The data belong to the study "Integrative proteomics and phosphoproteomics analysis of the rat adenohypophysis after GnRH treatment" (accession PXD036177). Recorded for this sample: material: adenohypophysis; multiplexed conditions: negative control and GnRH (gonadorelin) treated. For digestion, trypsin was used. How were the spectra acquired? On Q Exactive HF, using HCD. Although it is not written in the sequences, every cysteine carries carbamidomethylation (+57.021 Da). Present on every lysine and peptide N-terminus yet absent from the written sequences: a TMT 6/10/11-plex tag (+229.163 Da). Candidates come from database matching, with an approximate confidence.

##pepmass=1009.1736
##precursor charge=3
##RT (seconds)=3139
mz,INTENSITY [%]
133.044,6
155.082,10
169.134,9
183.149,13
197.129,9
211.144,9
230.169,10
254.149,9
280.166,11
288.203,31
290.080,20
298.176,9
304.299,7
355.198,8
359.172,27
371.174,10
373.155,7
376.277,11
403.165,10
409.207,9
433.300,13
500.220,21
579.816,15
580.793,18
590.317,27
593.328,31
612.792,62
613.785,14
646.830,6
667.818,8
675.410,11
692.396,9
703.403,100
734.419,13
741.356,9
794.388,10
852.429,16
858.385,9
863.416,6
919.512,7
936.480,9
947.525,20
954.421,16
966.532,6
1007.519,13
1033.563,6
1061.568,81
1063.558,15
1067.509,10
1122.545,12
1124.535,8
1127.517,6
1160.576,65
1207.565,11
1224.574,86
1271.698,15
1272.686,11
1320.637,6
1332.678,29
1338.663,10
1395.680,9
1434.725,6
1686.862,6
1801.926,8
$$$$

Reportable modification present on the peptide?
Yes, specifically oxidation on M17.

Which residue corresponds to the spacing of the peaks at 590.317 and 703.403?
The step is 113.086; leucine or isoleucine (L/I) has residue mass 113.084 and matches it.

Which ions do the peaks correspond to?
mz,ion
376.277,y1 +K
433.300,y2 +G
593.328,y3 +C
692.396,y4 +V
852.429,y5 +C
1127.517,y8 +GAM[+15.9949]
1224.574,y9 +P
612.792,y9++
590.317,b3 +SLC
703.403,b4 +I
947.525,b6 +PF
1061.568,b7 +N
1271.698,b9 +PL
1801.926,b13
1160.576,y9-CH4SO
1207.565,y9-NH3
580.793,y9-CH4SO++
675.410,a4
155.082,int. PG
183.149,int. IP-CO
211.144,int. IP
290.080,int. CE
359.172,int. PFN
371.174,int. CIP
373.155,int. PGAM[+15.9949]
403.165,int. LCE
500.220,int. PLCE
133.044,immonium C(cam)
230.169,tag ion

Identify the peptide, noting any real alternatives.
SLCIPFNPLCELQPGAM[+15.9949]CVCGK
Posterior probability: 0.99

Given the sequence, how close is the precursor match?
Theoretical m/z 1009.1663; mass error +7.3 ppm.

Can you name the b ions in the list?
b3, b4, b6, b7, b9 and b13.